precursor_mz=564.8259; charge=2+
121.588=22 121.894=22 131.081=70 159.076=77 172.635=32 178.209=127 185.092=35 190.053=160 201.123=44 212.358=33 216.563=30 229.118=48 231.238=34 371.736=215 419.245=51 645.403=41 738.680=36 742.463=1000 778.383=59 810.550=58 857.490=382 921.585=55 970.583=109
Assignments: a2 (131.081) | b2 (159.076) | int. ID-CO (201.123) | int. ID (229.118) | y6++ (371.736) | y3 (419.245) | y6 (742.463) | y7 (857.490) | y8 (970.583)
Assignment: SAIDPLIIMR, probability 99%
Taxon: Trichoplusia ni

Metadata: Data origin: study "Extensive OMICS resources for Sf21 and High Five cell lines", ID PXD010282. Organisms in this study: Spodoptera frugiperda and Trichoplusia ni. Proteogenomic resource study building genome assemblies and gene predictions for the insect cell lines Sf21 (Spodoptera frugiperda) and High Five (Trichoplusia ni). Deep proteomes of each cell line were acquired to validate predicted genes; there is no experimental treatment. The peptides come from proteins digested with trypsin. These are deconvoluted peaks, so an ion of higher charge, the precursor included, can appear at its 1+ m/z.